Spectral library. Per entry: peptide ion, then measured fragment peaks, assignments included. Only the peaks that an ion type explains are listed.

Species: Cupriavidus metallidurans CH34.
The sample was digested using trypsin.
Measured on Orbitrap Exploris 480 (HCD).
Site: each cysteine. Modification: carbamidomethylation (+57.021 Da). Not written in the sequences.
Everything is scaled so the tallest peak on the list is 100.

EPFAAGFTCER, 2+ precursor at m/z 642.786
175.119	83 <y1>;
199.108	35 <a2>;
209.093	15 <b2-18>;
227.101	12 <b2>;
304.161	21 <y2>;
316.167	15 <int PFA>;
356.160	35 <b3-18>;
427.197	23 <b4-18>;
565.243	25 <y4>;
769.329	100 <y6>;
840.365	93 <y7>;
911.405	35 <y8>;
1058.471	39 <y9>
Estimated probability: 99%

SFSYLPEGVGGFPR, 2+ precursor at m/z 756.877
199.107	2 <int PE-28>;
207.113	18 <a2>;
223.107	7 <int SY-28>;
227.103	3 <int PE>;
235.107	16 <b2>;
251.102	7 <int SY>;
255.146	3 <y2-17>;
272.171	4 <y2>;
284.123	2 <int PEG>;
304.129	19 <b3-18>;
322.139	11 <b3>;
346.176	1 <int SYL-18>;
364.186	1 <int SYL>;
383.192	6 <int PEGV>;
457.209	2 <a4>;
458.238	7 <y9^2>;
467.191	8 <b4-18>;
476.261	1 <y4>;
485.203	1 <b4>;
533.284	7 <y5>;
580.277	1 <b5-18>;
632.352	2 <y6>;
689.373	12 <y7>;
818.415	4 <y8>;
897.456	2 <y9-18>;
915.468	100 <y9>;
1028.551	12 <y10>;
1191.608	5 <y11>;
1278.645	7 <y12>
Estimated probability: 99%

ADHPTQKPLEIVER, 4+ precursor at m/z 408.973
158.092	8 <y1-17>;
159.076	3 <a2>;
171.113	5 <int PT-28>;
175.119	65 <y1>;
183.149	33 <int PL-28>;
199.109	3 <int PT>;
201.123	7 <int VE-28>;
202.119	7 <y3^2>;
211.143	17 <int PL>;
225.099	13 <int DH-28>;
226.155	4 <int KP>;
229.119	7 <int VE>;
230.113	4 <int TQ>;
235.118	9 <int HP>;
243.133	4 <int LE>;
253.092	38 <int DH>;
286.151	8 <y2-18>;
287.134	12 <y2-17>;
304.161	72 <y2>;
306.122	13 <b3-18>;
309.156	8 <int PTQ-18>;
324.129	33 <b3>;
327.165	7 <int PTQ>;
340.188	11 <int PLE>;
386.203	4 <y3-17>;
391.215	3 <y13^4>;
403.230	100 <y3>;
438.226	4 <b8^2>;
455.262	9 <int PTQK>;
494.763	8 <b9^2>;
516.314	23 <y4>;
522.231	4 <b5>;
547.822	3 <y9-17^2>;
550.276	5 <b10-18^2>;
559.287	6 <b10^2>;
606.842	3 <y10^2>;
627.348	9 <y5-18>;
632.281	10 <b6-18>;
645.353	12 <y5>;
650.288	13 <b6>;
655.377	3 <y11^2>;
655.875	4 <y11^2 iso1>;
758.436	6 <y6>;
778.391	6 <b7>;
837.484	7 <y7-18>;
855.490	27 <y7>;
983.597	3 <y8>
Estimated probability: 99%